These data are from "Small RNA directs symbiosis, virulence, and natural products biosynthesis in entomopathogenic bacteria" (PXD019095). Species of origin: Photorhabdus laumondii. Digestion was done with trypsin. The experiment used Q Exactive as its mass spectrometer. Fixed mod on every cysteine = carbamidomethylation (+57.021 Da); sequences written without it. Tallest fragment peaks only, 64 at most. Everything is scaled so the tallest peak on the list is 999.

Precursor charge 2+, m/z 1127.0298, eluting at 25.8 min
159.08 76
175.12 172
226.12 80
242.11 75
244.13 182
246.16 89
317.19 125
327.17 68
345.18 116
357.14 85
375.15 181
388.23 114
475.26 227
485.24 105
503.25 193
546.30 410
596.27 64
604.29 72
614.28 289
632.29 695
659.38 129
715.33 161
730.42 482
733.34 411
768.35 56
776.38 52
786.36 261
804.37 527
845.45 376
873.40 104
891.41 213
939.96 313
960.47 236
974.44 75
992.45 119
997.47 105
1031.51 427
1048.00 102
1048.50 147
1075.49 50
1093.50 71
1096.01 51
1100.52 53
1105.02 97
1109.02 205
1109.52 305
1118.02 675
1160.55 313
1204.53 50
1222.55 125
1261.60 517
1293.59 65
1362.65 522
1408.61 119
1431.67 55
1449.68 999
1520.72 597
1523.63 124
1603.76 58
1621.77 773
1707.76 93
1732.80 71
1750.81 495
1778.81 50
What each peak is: 175.12 (y_1 +R) | 246.16 (y_2 +A) | 317.19 (y_3 +A) | 388.23 (y_4 +A) | 475.26 (y_5 +S) | 546.30 (y_6 +A) | 659.38 (y_7 +I) | 730.42 (y_8 +A) | 845.45 (y_9 +D) | 960.47 (y_10 +D) | 1031.51 (y_11 +A) | 1160.55 (y_12 +E) | 1261.60 (y_13 +T) | 1362.65 (y_14 +T) | 1449.68 (y_15 +S) | 1520.72 (y_16 +A) | 1621.77 (y_17 +T) | 1750.81 (y_18 +E) | 939.96 (y_19^2 +K) | 997.47 (y_20^2 +D) | 1048.00 (y_21^2 +T) | 159.08 (b_2 +GT) | 375.15 (b_4 +TD) | 503.25 (b_5 +K) | 632.29 (b_6 +E) | 733.34 (b_7 +T) | 804.37 (b_8 +A) | 891.41 (b_9 +S) | 992.45 (b_10 +T) | 1093.50 (b_11 +T) | 1222.55 (b_12 +E) | 1293.59 (b_13 +A) | 1408.61 (b_14 +D) | 1523.63 (b_15 +D) | 1707.76 (b_17 +AI) | 1778.81 (b_18 +A) | 1431.67 (y_15-18) | 1603.76 (y_17-18) | 1732.80 (y_18-18) | 242.11 (b_3-18) | 357.14 (b_4-18) | 485.24 (b_5-18) | 614.28 (b_6-18) | 715.33 (b_7-18) | 786.36 (b_8-18) | 873.40 (b_9-18) | 974.44 (b_10-18) | 1075.49 (b_11-18) | 1204.53 (b_12-18) | 604.29 (a_6) | 776.38 (a_8) | 1118.02 (precursor-18^2) | 244.13 (int(DK)) | 327.17 (int(TDK-18)) | 345.18 (int(TDK)) | 1048.50 (y_21^2+i)
Putative peptide: GTTDKETASTTEADDAIASAAAR
Confidence: confident
Mods: none | Chemical formula: C89H149N27O41 | Theoretical neutral mass: 2252.0404 Da | Precursor error: +2.0 ppm | Intensity explained: 94% | Backbone bonds with an ion: 21 of 22 | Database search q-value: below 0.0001 | From protein: Protein HflC (hflC, A0A6L9JP40) | Protein positions: 158-180 | Protein's organism: Photorhabdus laumondii | Measured neutral mass: 2252.045 Da | Order not shown by the fragments: G1-T2